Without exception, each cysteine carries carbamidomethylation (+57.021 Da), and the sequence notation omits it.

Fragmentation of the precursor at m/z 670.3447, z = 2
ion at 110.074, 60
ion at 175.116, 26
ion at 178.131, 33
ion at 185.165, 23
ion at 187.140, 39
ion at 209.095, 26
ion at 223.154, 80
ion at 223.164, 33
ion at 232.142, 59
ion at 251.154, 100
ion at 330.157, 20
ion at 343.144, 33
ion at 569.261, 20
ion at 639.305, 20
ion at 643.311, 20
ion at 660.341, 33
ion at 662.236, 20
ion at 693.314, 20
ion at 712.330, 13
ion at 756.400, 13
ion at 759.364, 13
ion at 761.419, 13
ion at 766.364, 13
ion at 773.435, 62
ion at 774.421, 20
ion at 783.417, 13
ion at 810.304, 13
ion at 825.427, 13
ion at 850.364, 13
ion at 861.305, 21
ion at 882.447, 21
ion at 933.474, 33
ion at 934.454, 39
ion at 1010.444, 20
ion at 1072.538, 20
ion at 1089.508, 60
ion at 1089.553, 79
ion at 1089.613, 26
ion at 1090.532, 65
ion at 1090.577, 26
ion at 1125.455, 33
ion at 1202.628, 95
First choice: HIGVCISVANNR
Match confidence: about even, 50%
Next best: HLGVCISVANNR [about even, 50%]
The I/L forms fit the peaks equally well.
Peak labels for the leading candidate: 110.074 (imm. H) | 175.116 (y1+) | 223.154 (a2+) | 251.154 (b2+) | 643.311 (y6-NH3+) | 660.341 (y6+) | 756.400 (y7-NH3+) | 773.435 (y7+) | 933.474 (y8+) | 1072.538 (y10-NH3+) | 1089.553 (y10+) | 1202.628 (y11+)

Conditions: Sample: Homo sapiens. The sample: strain: induced pluripotent stem cell line 606A1, passage 46; material: cell lysate. The protease used was trypsin. The instrument in this experiment was TripleTOF 5600.